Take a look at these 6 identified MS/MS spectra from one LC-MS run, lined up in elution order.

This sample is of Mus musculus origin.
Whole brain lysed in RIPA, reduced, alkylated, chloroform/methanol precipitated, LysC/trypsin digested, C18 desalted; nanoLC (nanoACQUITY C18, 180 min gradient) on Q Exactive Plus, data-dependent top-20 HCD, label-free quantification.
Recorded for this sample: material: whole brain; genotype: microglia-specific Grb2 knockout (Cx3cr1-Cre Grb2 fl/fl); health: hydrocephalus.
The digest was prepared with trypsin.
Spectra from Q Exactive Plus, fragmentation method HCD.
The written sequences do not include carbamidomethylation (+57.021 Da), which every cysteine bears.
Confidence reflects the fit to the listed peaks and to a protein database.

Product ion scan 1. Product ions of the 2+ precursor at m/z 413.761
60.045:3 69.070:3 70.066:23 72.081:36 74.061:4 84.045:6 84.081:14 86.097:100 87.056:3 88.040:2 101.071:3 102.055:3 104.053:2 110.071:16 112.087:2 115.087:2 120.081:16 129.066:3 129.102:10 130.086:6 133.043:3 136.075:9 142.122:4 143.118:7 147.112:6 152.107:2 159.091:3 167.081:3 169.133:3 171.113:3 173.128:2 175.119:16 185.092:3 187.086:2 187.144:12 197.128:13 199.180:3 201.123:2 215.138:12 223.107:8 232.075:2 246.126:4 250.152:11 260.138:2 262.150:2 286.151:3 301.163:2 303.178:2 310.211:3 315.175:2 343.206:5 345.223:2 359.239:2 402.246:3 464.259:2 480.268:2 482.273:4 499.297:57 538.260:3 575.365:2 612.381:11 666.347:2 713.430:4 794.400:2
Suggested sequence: LTIPVQR [99%]
Assigned peaks:
mz,ion
70.066,imm. P
72.081,imm. V
74.061,imm. T
84.045,imm. Q-NH3
86.097,imm. L/I
101.071,imm. Q
112.087,imm. R-NH3
175.119,y1
187.144,a2
197.128,b2-H2O
215.138,b2
250.152,y4++
286.151,y2-NH3
303.178,y2
310.211,b3-H2O
402.246,y3
482.273,y4-NH3
499.297,y4
612.381,y5
713.430,y6

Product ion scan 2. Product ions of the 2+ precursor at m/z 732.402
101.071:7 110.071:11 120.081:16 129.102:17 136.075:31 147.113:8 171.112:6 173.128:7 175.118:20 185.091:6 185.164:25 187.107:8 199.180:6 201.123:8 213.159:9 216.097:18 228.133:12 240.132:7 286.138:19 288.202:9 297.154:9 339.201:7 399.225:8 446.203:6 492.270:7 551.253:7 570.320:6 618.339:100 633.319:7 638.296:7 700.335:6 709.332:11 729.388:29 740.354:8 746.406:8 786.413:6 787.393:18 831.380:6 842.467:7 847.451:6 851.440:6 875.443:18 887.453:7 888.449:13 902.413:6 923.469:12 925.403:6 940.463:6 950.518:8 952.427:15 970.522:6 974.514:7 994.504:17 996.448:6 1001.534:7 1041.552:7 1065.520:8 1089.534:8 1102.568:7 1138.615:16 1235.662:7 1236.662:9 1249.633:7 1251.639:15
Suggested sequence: VIGSIATIASSESTK [90%]
Assigned peaks:
mz,ion
129.102,y1-H2O
147.113,y1
185.164,a2
213.159,b2
339.201,b4-H2O
638.296,y6
709.332,y7
923.469,y9
994.504,y10
1251.639,y13
Probably mixed in: LNPPAQLPASEGLR/2 at m/z 731.90, with y1 175.118, b2 228.133, y2 288.202, y7 729.388, y8 842.467, y9 970.522, y11 1138.615, y12 1235.662

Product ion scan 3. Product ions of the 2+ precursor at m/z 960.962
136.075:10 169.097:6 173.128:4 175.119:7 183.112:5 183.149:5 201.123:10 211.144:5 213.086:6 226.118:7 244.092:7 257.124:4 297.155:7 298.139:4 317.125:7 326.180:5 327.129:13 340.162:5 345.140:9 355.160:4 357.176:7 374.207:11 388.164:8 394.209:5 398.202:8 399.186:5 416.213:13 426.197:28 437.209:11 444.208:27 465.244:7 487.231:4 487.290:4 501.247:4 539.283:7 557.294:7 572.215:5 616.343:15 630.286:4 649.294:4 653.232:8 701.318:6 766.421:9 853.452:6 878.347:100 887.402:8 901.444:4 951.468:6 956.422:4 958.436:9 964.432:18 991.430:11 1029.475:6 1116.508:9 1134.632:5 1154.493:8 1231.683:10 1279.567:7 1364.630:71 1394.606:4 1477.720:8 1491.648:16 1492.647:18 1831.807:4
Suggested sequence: AGDTVIPLYIPQCGECK [99%]
Assigned peaks:
mz,ion
136.075,imm. Y
173.128,internal-TV-CO
183.112,internal-TV-H2O
183.149,internal-IP-CO
201.123,internal-TV
211.144,internal-IP
226.118,internal-PQ
244.092,b3
327.129,b4-H2O
345.140,b4
374.207,internal-PLY
416.213,a5
426.197,b5-H2O
444.208,b5
487.290,internal-IPLY
539.283,b6-H2O
557.294,b6
572.215,internal-PQCGE
653.232,y5
878.347,y7
991.430,y8
1154.493,y9
1364.630,y11
1477.720,y12

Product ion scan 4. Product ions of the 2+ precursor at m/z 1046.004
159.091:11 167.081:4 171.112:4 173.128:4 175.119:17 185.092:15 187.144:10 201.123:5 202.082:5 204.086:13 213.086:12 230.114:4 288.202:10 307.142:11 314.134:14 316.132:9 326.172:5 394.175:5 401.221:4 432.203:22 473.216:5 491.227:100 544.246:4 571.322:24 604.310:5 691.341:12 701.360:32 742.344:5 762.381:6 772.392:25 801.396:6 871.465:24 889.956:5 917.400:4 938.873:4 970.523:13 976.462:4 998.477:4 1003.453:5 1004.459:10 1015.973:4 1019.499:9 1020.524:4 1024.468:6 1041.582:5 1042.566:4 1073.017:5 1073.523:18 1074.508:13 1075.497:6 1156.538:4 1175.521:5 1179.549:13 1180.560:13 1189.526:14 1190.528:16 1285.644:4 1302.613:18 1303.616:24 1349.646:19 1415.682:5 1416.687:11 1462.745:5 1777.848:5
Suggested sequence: DPTPSMLGLCGSLASIPSCK [99%]
Assigned peaks:
mz,ion
185.092,a2
213.086,b2
307.142,y2
314.134,b3
316.132,internal-PSM
394.175,y3
473.216,y4-H2O
491.227,y4
604.310,y5
691.341,y6
742.344,b7
762.381,y7
1179.549,y11
1180.560,y11 isotope
1349.646,y13
1462.745,y14
1777.848,y17

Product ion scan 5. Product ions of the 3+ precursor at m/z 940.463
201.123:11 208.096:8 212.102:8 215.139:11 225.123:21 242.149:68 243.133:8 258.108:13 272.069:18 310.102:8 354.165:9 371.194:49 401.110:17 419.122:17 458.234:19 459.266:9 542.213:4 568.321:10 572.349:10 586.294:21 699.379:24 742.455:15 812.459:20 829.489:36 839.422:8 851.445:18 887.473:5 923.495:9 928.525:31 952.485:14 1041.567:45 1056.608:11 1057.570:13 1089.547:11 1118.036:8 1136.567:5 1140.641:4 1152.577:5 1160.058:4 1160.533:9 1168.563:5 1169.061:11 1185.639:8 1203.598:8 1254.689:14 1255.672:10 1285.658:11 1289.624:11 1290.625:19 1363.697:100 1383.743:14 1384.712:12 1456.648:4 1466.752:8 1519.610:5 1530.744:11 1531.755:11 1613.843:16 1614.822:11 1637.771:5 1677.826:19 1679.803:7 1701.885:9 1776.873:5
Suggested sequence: LQELTGSEGQVFM(+15.99)ENVTQLLQSSHK [90%]
Assigned peaks:
mz,ion
201.123,internal-VT
215.139,internal-LT
225.123,b2-NH3
242.149,b2
243.133,internal-EL
258.108,internal-QE
354.165,b3-NH3
371.194,b3
458.234,y4
586.294,y5
699.379,y6
812.459,y7
839.422,y14++
923.495,y8-NH3
1041.567,y9
1089.547,y19++
1118.036,y20++
1136.567,y21-CH4SO++
1140.641,y10
1160.058,y21-NH3++
1168.563,y21++
1169.061,y21++ isotope
1254.689,y11
1289.624,b12
1383.743,y12
1466.752,y13-CH4SO
1530.744,y13
1531.755,y13 isotope
1677.826,y14
1776.873,y15

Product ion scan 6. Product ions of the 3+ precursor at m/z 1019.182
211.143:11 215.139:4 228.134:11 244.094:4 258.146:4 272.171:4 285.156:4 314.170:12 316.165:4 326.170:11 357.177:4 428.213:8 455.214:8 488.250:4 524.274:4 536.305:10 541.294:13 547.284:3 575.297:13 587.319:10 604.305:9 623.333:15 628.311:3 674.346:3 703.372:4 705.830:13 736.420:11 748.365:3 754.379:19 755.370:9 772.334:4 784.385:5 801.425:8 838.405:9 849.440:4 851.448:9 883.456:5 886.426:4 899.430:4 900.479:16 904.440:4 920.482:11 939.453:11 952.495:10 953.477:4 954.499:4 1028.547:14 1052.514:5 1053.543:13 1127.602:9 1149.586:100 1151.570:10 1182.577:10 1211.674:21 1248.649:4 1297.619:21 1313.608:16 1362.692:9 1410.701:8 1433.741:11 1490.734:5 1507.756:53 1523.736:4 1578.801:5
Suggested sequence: VSFFFKPSEEDPLVANVPLTYQVEGSR [90%]
Assigned peaks:
mz,ion
285.156,internal-VAN
316.165,b3-H2O
326.170,internal-DPL
357.177,internal-QVE
455.214,internal-EDPL
547.284,y5
575.297,y10++
628.311,b5
705.830,b12++
838.405,y7
904.440,b16++
920.482,y17-H2O++
939.453,y8
1052.514,b9-NH3
1149.586,y10
1182.577,b21-NH3++
1248.649,y11
1313.608,b11
1362.692,y12
1433.741,y13
1523.736,b13